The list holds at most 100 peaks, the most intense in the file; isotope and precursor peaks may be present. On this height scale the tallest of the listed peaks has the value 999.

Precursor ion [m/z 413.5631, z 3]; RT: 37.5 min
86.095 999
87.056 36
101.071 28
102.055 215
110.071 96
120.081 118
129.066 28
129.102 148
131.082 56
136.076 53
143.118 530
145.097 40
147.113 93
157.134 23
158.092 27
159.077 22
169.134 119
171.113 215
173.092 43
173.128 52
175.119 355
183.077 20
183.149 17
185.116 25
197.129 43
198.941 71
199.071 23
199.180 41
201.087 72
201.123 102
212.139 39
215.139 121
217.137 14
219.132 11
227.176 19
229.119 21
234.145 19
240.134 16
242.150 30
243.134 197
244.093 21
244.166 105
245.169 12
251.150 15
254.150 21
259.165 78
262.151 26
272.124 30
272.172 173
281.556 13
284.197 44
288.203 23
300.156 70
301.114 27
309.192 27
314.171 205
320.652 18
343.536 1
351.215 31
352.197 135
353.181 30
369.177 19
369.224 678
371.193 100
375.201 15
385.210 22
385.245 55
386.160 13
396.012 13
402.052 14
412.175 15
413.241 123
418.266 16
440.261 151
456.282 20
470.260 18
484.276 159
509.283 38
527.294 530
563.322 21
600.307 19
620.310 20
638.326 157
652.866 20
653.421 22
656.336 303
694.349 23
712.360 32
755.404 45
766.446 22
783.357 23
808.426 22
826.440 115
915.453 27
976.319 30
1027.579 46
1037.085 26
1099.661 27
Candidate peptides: {"AVIEAVESAPPR": "99%"}
Molecular formula: C54H91N15O18 | Monoisotopic mass: 1237.6667 Da | Precursor mass error: +0.7 ppm
What each peak is:
86.095 → immonium L/I
102.055 → immonium E
131.082 → int. SA-CO
143.118 → a2
158.092 → y1-NH3
159.077 → int. SA
171.113 → b2
173.092 → int. EA-CO
175.119 → y1
183.077 → int. EA-H2O
185.116 → y3++
201.087 → int. EA
201.123 → int. VE-CO
215.139 → int. IE-CO
229.119 → int. VE
243.134 → int. IE
272.172 → y2
284.197 → b3
300.156 → int. EAV
314.171 → int. IEA
351.215 → y3-H2O
352.197 → y3-NH3
353.181 → int. SAPP
369.224 → y3
413.241 → int. VIEA
440.261 → y4
456.282 → a5
484.276 → b5
509.283 → y5-H2O
527.294 → y5
638.326 → y6-H2O
656.336 → y6
755.404 → y7
808.426 → y8-H2O
826.440 → y8

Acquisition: Species: Schistosoma mansoni. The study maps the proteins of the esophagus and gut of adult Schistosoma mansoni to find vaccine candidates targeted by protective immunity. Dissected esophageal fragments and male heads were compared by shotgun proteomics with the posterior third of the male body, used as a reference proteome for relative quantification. Experimental condition: material: esophageal fragment; time: adult, 45 days after mouse infection. Digested with trypsin.